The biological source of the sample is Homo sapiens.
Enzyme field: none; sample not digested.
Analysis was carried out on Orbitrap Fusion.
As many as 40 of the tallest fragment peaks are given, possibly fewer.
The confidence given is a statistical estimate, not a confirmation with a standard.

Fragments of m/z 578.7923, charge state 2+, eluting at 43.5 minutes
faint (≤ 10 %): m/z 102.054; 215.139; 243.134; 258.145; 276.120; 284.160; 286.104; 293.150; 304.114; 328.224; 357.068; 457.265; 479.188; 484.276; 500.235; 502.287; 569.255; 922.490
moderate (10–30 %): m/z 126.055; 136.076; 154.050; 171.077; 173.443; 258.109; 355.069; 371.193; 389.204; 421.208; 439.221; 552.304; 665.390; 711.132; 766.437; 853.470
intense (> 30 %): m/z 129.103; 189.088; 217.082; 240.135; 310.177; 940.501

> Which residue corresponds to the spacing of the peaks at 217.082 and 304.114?
Delta = 87.032; match: serine (S) (residue mass 87.032).

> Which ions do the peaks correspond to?
102.054 → Imm-E
136.076 → Imm-Y
189.088 → a2
215.139 → internal-TL
217.082 → b2
240.135 → internal-EK-H2O
243.134 → internal-LE
258.145 → internal-EK
276.120 → a3
286.104 → b3-H2O
293.150 → y2-NH3
304.114 → b3
310.177 → y2
328.224 → internal-TLL
389.204 → internal-SSTL
421.208 → y3-H2O
439.221 → y3
457.265 → internal-TLLE
552.304 → y4
665.390 → y5
766.437 → y6
853.470 → y7
922.490 → y8-H2O
940.501 → y8

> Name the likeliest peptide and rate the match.
SESSTLLEKY (99%)

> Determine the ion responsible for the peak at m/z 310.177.
m/z: 310.177 | Ion: y2 | Description: the last 2 residues (KY), charge 1+

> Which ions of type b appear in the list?
b2 and b3.